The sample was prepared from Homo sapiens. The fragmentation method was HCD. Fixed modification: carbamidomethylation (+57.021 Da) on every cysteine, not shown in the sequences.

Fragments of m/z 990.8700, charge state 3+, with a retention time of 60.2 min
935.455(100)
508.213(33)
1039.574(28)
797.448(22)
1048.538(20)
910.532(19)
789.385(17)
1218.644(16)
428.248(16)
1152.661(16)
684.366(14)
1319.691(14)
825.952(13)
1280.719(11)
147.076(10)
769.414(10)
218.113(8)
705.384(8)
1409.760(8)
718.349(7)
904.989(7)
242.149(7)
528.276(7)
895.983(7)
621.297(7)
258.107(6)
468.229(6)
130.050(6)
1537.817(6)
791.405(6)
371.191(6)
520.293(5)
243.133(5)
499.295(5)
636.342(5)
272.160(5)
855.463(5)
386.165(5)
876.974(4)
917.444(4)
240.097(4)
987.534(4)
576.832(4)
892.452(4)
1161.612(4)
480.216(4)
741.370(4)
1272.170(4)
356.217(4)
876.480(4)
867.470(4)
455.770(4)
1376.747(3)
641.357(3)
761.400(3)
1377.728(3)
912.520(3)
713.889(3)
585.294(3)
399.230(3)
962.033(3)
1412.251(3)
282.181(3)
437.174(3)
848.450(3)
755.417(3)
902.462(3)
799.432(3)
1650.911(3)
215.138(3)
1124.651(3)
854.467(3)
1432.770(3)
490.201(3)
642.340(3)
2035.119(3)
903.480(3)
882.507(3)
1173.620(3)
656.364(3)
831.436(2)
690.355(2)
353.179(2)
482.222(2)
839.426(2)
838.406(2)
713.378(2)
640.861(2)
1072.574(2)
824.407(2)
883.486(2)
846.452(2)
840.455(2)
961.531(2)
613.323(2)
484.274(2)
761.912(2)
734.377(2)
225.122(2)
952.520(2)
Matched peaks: 147.076 is y1+, 218.113 is y2+, 428.248 is y4+, 636.342 is y6+, 838.406 is y8+, 935.455 is y9+, 468.229 is y9++, 1048.538 is y10+, 1161.612 is y11+, 1218.644 is y12+, 1319.691 is y13+, 1432.770 is y14+, 399.230 is b3+, 528.276 is b4+, 585.294 is b5+, 684.366 is b6+, 797.448 is b7+, 910.532 is b8+, 455.770 is b8++, 1039.574 is b9+, 520.293 is b9++, 1152.661 is b10+, 576.832 is b10++, 1280.719 is b11+, 640.861 is b11++, 1409.760 is b12+, 705.384 is b12++, 1537.817 is b13+, 769.414 is b13++, 1650.911 is b14+, 825.952 is b14++, 876.480 is b15++, 904.989 is b16++, 961.531 is b17++, 2035.119 is b18+, 1376.747 is b25++, 1412.251 is b26++, 130.050 is y1-NH3+, 917.444 is y9-H2O+, 867.470 is b15-H2O++, 895.983 is b16-H2O++, 952.520 is b17-H2O++, 215.138 is internal LT, 225.122 is internal EL-H2O, 240.097 is internal QE-H2O, 242.149 is internal LQ, 243.133 is internal EL, 258.107 is internal QE, 272.160 is internal LTG, 282.181 is internal APL, 353.179 is internal ELQ-H2O, 356.217 is internal ILE, 371.191 is internal ELQ, 386.165 is internal QEQ, 437.174 is internal PSDH, 484.274 is internal LELQ, 508.213 is internal PSDHA, 876.974 is b15++ iso1, 962.033 is b17++ iso1
Ranking:
- RELEGVILELQEQLTGLIPSDHAPLAQ isolated at M+1 [high]
Modifications: none | Intensity explained: 79% | Source protein: RUN domain-containing protein 3A (RUNDC3A, Q59EK9)